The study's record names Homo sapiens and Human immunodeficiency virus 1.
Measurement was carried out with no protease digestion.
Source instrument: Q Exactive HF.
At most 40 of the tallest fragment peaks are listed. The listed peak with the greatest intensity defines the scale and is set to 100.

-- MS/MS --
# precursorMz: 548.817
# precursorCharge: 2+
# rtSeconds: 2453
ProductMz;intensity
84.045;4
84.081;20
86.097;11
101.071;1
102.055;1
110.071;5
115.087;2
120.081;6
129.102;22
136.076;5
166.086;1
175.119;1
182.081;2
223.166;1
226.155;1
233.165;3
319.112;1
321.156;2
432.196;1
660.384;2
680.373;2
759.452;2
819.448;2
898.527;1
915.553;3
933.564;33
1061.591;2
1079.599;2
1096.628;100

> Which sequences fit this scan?
FIRGSVVRY (near certain)

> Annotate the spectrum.
1096.628 [parent] | 86.097 [immonium L/I] | 120.081 [immonium F] | 136.076 [immonium Y] | 233.165 [a2] | 915.553 [b8] | 680.373 [y6] | 819.448 [y7-NH3] | 759.452 [b7] | 321.156 [y2-NH3] | 660.384 [b6] | 182.081 [y1] | 898.527 [b8-NH3]

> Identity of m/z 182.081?
The ion y1 accounts for m/z 182.081: the last residue (Y), charge 1+.

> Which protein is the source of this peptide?
U6 snRNA-associated Sm-like protein LSm2 (LSM2, Q9Y333, Homo sapiens), residues 61 to 69.